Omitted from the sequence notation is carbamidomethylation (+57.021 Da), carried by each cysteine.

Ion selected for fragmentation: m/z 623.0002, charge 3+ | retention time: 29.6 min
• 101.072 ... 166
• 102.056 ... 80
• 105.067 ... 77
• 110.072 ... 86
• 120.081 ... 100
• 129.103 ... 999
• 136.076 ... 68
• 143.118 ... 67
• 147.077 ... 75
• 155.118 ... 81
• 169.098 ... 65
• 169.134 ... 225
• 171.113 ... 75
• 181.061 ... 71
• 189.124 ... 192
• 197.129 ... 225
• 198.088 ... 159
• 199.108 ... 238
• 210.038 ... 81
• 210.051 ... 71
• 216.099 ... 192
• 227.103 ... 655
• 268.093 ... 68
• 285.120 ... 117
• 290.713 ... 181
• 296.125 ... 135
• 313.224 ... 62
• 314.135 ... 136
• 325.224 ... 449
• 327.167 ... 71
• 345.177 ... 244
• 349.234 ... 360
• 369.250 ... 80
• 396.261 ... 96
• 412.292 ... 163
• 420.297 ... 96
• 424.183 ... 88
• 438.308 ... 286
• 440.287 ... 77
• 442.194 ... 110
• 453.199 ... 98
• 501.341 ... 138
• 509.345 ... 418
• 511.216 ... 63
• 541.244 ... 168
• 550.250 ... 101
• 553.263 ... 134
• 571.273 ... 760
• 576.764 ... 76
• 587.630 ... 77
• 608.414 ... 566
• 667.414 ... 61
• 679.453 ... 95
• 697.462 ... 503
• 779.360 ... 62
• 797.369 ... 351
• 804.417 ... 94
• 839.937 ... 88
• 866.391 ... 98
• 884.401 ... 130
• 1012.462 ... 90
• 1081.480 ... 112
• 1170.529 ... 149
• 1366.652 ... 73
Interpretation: KSEPEPESQSAPVKIAVA [0.99]
Mods: none; Formula: C81H135N21O29; Mass error: +2.8 ppm; Explained intensity: 62%; Cleavages seen: 10 of 17; Observed mass: 1865.979 Da
Identified fragments:
m/z 571.273: b5
m/z 608.414: internal-PVKIAV
m/z 697.462: y7
m/z 325.224: internal-PVK
m/z 509.345: internal-PVKIA
m/z 349.234: y7^2+
m/z 797.369: b7
m/z 438.308: internal-PVKI
m/z 345.177: b3
m/z 199.108: b2-17
m/z 189.124: y2
m/z 541.244: b10-18^2+
m/z 101.072: Imm-Q
m/z 412.292: internal-VKIA
m/z 1170.529: b11
m/z 501.341: y5
m/z 314.135: internal-SEP
m/z 296.125: internal-SEP-18
m/z 553.263: b5-18
m/z 884.401: b8
m/z 1081.480: b10-18
m/z 442.194: internal-PESQ
m/z 550.250: b10^2+
m/z 866.391: b8-18
m/z 453.199: internal-EPEP
m/z 396.261: internal-APVK
m/z 804.417: b15^2+
m/z 1012.462: b9
m/z 839.937: b16^2+
m/z 102.056: Imm-E
m/z 576.764: b11-18^2+
m/z 171.113: y2-18
m/z 1366.652: b13
m/z 327.167: b3-18
m/z 313.224: internal-KIA
m/z 779.360: b7-18

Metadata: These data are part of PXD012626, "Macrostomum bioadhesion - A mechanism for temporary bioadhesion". In terms of species, the sample is from Macrostomum lignano. Conditions of this sample: strain: DV1; material: tail tissue; extract: deglycosylated. enzyme=Lys-N. The peptide ions were fragmented by HCD; the mass spectrometer was Q Exactive.